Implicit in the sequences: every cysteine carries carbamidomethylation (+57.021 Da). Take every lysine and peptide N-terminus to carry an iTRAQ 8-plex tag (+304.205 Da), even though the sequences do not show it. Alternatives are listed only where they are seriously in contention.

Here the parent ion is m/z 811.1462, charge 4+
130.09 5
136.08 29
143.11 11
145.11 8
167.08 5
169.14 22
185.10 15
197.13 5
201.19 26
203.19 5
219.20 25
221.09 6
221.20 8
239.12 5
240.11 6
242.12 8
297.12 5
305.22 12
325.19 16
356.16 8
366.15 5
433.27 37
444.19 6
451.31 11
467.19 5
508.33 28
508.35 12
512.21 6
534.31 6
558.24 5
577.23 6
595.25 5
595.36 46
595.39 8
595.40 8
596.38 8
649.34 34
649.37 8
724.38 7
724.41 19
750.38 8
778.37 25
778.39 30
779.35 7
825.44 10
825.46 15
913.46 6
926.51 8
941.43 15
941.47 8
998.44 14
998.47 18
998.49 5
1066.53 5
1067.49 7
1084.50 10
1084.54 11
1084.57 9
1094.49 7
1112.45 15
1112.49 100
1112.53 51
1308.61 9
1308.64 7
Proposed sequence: QTDEYGNPVQQGGGTTGYGTTTESGK (0.99)
Mods: only the fixed ones
Mass error: -2.3 ppm
Peak annotations:
ion	m/z
immonium Y	136.08
int(YG)	221.09
b1	433.27
y1	451.31
y2	508.33
b2	534.31
y3	595.36
b3	649.34
y4	724.41
b4	778.39
y5	825.46
y6	926.51
b5	941.47
b6	998.47
y8	1084.57
b7-H2O	1094.49
b7	1112.53
b9	1308.64

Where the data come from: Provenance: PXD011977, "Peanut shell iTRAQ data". Sample source (organism): Arachis hypogaea. Experimental condition: run type: fraction series; material: shell; extract: high-pH reversed-phase peptide fraction; itraq channels: mixed treatment conditions. The proteins underwent trypsin digestion. Instrument = TripleTOF 5600.